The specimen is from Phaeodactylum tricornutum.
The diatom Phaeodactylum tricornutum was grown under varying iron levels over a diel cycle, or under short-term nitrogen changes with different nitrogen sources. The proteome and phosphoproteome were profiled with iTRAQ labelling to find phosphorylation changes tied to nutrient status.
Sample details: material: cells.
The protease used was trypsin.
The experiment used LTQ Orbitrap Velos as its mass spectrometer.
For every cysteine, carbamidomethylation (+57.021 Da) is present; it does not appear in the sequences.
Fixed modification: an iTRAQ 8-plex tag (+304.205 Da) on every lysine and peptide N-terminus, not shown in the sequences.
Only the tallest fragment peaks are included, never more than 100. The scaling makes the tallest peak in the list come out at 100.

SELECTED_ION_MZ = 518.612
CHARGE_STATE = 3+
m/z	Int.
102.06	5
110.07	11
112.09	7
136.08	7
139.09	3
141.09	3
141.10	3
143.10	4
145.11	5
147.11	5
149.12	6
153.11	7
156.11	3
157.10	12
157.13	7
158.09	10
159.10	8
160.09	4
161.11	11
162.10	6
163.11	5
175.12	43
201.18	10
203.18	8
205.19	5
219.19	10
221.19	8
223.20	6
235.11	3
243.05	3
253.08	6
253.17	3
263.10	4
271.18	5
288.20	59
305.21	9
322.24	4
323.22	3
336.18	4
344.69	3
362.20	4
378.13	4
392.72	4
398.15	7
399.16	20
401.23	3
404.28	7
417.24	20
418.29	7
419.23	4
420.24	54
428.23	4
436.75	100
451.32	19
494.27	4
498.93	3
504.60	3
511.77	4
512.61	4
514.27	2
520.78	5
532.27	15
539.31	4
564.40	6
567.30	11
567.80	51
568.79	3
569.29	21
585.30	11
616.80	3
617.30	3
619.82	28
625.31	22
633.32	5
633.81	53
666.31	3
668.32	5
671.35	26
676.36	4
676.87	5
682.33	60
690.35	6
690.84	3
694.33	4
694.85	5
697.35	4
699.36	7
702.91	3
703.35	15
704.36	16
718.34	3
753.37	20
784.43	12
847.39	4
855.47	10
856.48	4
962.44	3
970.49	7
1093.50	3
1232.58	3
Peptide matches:
- N[+0.9840]FDAIRDELR, 0.99
Modified residues: deamidation on N1; Molecular formula: C60[13C]7H108N19[15N]O22; Monoisotopic mass: 1552.8152 Da; Explained intensity: 61%; Cleavages seen: 9 of 9; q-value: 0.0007; Protein match: Phospho-2-dehydro-3-deoxyheptonate aldolase (AroA, B7FRJ9); Position in protein: 413-422; Protein's organism: Phaeodactylum tricornutum; Measured neutral mass: 1552.814 Da
Matched peaks:
- 102.06: imm(E)
- 112.09: imm(R-NH3)
- 158.09: y1-NH3+
- 175.12: y1+
- 235.11: internal FD-CO
- 263.10: internal FD
- 271.18: y2-NH3+
- 288.20: y2+
- 336.18: y5-NH3++
- 344.69: y5++
- 392.72: y6-NH3++
- 401.23: y6++
- 417.24: y3+
- 420.24: b1+
- 428.23: y7-NH3++
- 436.75: y7++
- 494.27: y8++
- 511.77: b6++
- 512.61: p-H2O+++
- 514.27: y4-H2O+
- 532.27: y4+
- 539.31: a2+
- 567.30: b2+
- 567.80: y9++
- 569.29: b7++
- 625.31: b8-NH3++
- 633.81: b8++
- 671.35: y5-NH3+
- 682.33: b3+
- 690.35: b9++
- 753.37: b4+
- 784.43: y6-NH3+
- 855.47: y7-NH3+
- 970.49: y8-NH3+